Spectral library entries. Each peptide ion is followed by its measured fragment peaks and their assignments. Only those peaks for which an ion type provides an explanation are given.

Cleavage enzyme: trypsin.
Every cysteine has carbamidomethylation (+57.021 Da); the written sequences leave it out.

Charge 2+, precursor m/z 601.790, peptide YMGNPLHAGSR
104.0530 <4.8%> "M immonium"
110.0714 <13.1%> "H immonium"
136.0755 <35.5%> "Y immonium"
175.1187 <8.0%> "y1"
264.1371 <9.7%> "y5 2+"
267.1155 <61.8%> "a2"
295.1105 <19.1%> "b2"
303.1116 <8.0%> "internal MGN"
319.1717 <12.5%> "y3"
320.6794 <4.5%> "y6 2+"
352.1312 <11.5%> "b3"
369.2056 <29.4%> "y7 2+"
390.2088 <27.0%> "y4"
426.2264 <5.1%> "y8 2+"
454.7373 <11.0%> "y9 2+"
466.1748 <4.1%> "b4"
520.2579 <11.1%> "y10 2+"
527.2672 <41.3%> "y5"
546.2010 <3.6%> "b5-NH3"
593.2750 <6.0%> "parent-NH3 2+"
640.3507 <11.8%> "y6"
720.3766 <5.7%> "y7-NH3"
737.4031 <100.0%> "y7"
795.3637 <4.3%> "b7-H2O"
851.4446 <8.6%> "y8"
891.4439 <4.1%> "y9-NH3"
908.4670 <64.3%> "y9"
1039.5050 <11.0%> "y10"
ID confidence: confident, 99%

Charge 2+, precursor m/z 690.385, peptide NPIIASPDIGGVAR
158.0919 <2.4%> "y1-NH3"
175.1190 <14.7%> "y1"
183.1488 <10.9%> "internal PI-CO"
184.1082 <3.0%> "a2"
195.0763 <6.4%> "b2-NH3"
199.1803 <8.8%> "internal II-CO"
211.1438 <12.9%> "internal PI"
212.1030 <19.5%> "b2"
227.1747 <2.5%> "internal II"
297.1914 <6.9%> "a3"
307.1760 <18.6%> "b3-H2O"
308.1602 <32.1%> "b3-NH3"
324.2286 <3.3%> "internal PII"
325.1864 <75.3%> "b3"
383.1905 <2.0%> "internal PDIG"
410.2753 <3.5%> "a4"
421.2428 <3.8%> "b4-NH3"
438.2707 <18.3%> "b4"
459.2666 <3.8%> "y5"
492.2808 <2.9%> "b5-NH3"
509.3081 <2.4%> "b5"
572.3507 <43.7%> "y6"
687.3776 <3.4%> "y7"
784.4301 <53.2%> "y8"
871.4609 <53.6%> "y9"
924.4886 <2.3%> "y10-H2O"
942.4987 <100.0%> "y10"
1037.5707 <2.3%> "y11-H2O"
1055.5833 <81.3%> "y11"
1168.6703 <17.5%> "y12"
ID confidence: confident, 99%

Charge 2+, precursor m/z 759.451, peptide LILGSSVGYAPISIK
129.1023 <9.1%> "y1-H2O"
130.0861 <6.8%> "y1-NH3"
136.0754 <11.0%> "Y immonium"
147.1125 <11.0%> "y1"
171.1123 <9.2%> "internal LG"
173.1281 <4.2%> "internal IS-CO"
183.1488 <7.5%> "internal PI-CO"
199.1800 <100.0%> "a2"
201.1230 <5.5%> "internal IS"
211.1437 <3.6%> "internal PI"
227.1748 <67.2%> "b2"
240.1338 <4.9%> "internal LGS-H2O"
258.1442 <8.4%> "internal LGS"
260.1965 <4.5%> "y2"
280.1651 <5.7%> "internal PIS-H2O"
282.1798 <6.1%> "internal API"
284.1962 <7.8%> "internal ILG"
298.1756 <6.0%> "internal PIS"
340.2589 <4.9%> "b3"
347.2280 <17.3%> "y3"
371.2280 <5.9%> "internal ILGS"
397.2798 <5.2%> "b4"
557.3643 <72.8%> "y5"
628.4010 <27.4%> "y6"
791.4638 <14.5%> "y7"
848.4850 <91.4%> "y8"
947.5538 <26.6%> "y9"
1034.5850 <23.0%> "y10"
1121.6147 <15.4%> "y11"
1160.6248 <3.9%> "y12-H2O"
1178.6389 <50.2%> "y12"
1291.7235 <36.5%> "y13"
ID confidence: confident, 99%

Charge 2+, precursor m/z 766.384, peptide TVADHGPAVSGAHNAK
110.0717 <55.9%> "H immonium"
173.1290 <22.8%> "a2"
195.0880 <16.3%> "internal HG"
201.1234 <19.0%> "b2"
332.1928 <20.6%> "y3"
469.2506 <22.3%> "y4"
496.2497 <37.1%> "y11-NH3 2+"
524.2464 <19.0%> "b5"
573.2950 <53.5%> "y12 2+"
581.2661 <38.5%> "b6"
600.7923 <17.6%> "b13 2+"
657.8148 <42.3%> "b14 2+"
658.3121 <46.6%> "b14 2+ 13C"
666.3274 <21.9%> "y14 2+"
684.3414 <45.6%> "y7"
749.3599 <17.1%> "b8"
951.5001 <52.6%> "y10"
1008.5268 <100.0%> "y11"
1063.5135 <15.8%> "b12"
ID confidence: confident, 99%

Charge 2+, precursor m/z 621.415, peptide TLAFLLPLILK
187.1436 <100.0%> "a2"
211.1431 <14.0%> "internal LP"
215.1384 <50.7%> "b2"
219.1122 <3.7%> "internal AF"
260.1958 <4.7%> "y2"
286.1747 <26.8%> "b3"
324.2270 <20.9%> "internal LLP"
332.1959 <18.5%> "internal LAF"
373.2799 <8.0%> "y3"
437.3092 <11.6%> "internal LLPL"
583.4151 <61.7%> "y5"
696.4990 <19.7%> "y6"
809.5843 <19.3%> "y7"
956.6523 <15.3%> "y8"
1027.6887 <30.1%> "y9"
ID confidence: confident, 99%

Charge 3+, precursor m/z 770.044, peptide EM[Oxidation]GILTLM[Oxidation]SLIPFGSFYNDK
120.0810 <19.6%> "F immonium"
129.1023 <4.9%> "y1-H2O"
130.0862 <2.9%> "y1-NH3"
136.0755 <19.4%> "Y immonium"
147.1130 <6.1%> "y1"
183.1488 <4.1%> "internal IP-CO"
211.1438 <4.4%> "internal IP"
217.0643 <10.1%> "internal M[Oxidation]S-H2O"
217.1329 <21.2%> "internal PF-CO"
235.0746 <5.1%> "internal M[Oxidation]S"
245.1284 <10.6%> "internal PF"
259.0746 <3.4%> "b2-H2O"
262.1393 <4.2%> "y2"
302.1508 <4.0%> "internal PFG"
376.1826 <4.6%> "y3"
429.1790 <15.4%> "b4-H2O"
536.2477 <3.6%> "internal PFGSF"
537.7485 <22.8%> "y9 2+"
542.2644 <3.7%> "b5-H2O"
560.2739 <5.3%> "b5"
643.3093 <12.9%> "b6-H2O"
686.3128 <4.6%> "y5"
756.3949 <4.9%> "b7-H2O"
773.3462 <3.6%> "y6"
774.4051 <13.2%> "b7"
830.3674 <21.6%> "y7"
977.4336 <17.1%> "y8"
990.4585 <18.3%> "b9-H2O"
1008.4733 <11.2%> "b9"
1074.4869 <100.0%> "y9"
1187.5692 <4.6%> "y10"
ID confidence: confident, 99%